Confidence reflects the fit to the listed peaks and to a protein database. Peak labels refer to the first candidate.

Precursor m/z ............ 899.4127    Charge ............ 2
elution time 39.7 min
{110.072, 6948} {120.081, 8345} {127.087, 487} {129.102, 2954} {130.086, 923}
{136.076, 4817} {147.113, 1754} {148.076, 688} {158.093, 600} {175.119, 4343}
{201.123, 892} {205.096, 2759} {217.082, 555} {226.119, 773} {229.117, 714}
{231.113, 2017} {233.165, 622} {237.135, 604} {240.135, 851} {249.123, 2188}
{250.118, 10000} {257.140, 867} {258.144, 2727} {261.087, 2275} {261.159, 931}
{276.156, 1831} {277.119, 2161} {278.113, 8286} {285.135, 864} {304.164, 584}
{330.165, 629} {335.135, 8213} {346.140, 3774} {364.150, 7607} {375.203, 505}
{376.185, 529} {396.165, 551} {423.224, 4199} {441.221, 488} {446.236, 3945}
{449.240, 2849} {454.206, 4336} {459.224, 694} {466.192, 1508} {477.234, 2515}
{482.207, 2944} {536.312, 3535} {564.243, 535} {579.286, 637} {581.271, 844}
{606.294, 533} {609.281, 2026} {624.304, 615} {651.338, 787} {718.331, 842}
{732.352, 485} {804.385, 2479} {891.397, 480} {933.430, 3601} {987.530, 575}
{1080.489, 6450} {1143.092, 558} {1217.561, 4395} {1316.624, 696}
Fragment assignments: 175.12: y1, 304.16: y2, 375.20: y3, 446.24: y4, 804.39: y7, 933.43: y8, 1080.49: y9, 1217.56: y10, 609.28: y10^2+, 1316.62: y11, 732.35: y12^2+, 278.11: b2, 335.14: b3, 482.21: b4, 581.27: b5, 718.33: b6, 158.09: y1-17, 250.12: a2, 454.21: a4, 205.10: GF internal, 237.14: VH internal, 249.12: FE-28 internal, 257.14: HF-28 internal, 277.12: FE internal, 285.14: HF internal, 110.07: imm H, 120.08: imm F, 136.08: imm Y
Top candidate: [+57.0215]-GYGFVHFETQEAAER
Reliability: more likely than not
Neutral mass: 1796.811 Da

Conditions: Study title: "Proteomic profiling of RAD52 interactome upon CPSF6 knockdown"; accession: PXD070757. Sample from Homo sapiens. Experimental condition: strain: HEK293T; material: cells; genotype: control shRNA; treatment: RAD52-FLAG bait; extract: anti-FLAG immunoprecipitation. enzyme=trypsin. Measured on Q Exactive (HCD).